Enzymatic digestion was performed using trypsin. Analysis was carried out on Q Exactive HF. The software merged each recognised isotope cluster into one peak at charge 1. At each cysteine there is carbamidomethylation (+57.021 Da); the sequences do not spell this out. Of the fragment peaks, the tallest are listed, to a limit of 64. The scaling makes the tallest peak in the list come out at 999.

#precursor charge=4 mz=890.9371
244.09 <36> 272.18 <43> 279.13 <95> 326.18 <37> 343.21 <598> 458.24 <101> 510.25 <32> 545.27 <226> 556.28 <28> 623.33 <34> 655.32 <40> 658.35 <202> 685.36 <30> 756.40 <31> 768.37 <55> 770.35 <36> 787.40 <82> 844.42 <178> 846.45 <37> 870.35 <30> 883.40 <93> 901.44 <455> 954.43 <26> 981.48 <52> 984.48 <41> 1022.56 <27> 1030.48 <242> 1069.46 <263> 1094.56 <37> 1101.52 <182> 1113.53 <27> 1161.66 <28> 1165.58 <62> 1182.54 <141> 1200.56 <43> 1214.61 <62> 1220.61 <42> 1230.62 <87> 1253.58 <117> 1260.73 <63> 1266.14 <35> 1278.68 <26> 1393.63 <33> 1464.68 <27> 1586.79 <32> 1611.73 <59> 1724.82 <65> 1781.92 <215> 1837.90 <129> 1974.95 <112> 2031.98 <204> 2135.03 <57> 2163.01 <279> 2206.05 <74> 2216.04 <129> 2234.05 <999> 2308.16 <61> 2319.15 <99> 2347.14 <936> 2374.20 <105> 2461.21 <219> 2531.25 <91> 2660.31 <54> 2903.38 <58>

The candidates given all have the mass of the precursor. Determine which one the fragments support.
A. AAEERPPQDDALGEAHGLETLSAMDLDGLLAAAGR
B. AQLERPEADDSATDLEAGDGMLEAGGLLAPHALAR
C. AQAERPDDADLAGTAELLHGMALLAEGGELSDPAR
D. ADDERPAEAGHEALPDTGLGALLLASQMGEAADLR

The peptide is AQAERPDDADLAGTAELLHGMALLAEGGELSDPAR (C).

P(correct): 99%
What each peak is: 2234.05 b22, 2347.14 b23, 343.21 y3, 901.44 y9, 2163.01 b21, 1069.46 b10, 1030.48 y10, 545.27 y5, 2031.98 b20, 658.35 y6, 1101.52 y11, 844.42 y8, 1182.54 b11, 2216.04 b22-H2O, 1837.90 b18, 1253.58 b12, 1974.95 b19, 458.24 y4, 2319.15 a23, 2531.25 b25, 1230.62 b24^2, 787.40 y7, 2206.05 a22, 1724.82 b17, 1214.61 y12, 2308.16 y23, 1611.73 b16, 2903.38 b29, 2135.03 a21, 768.37 b7, 2660.31 b26, 326.18 y3-NH3, 244.09 internal-EGG, 1266.14 b25^2, 1393.63 b14-H2O, 1586.79 y16, 556.28 b5, 1464.68 b15-H2O, 954.43 b9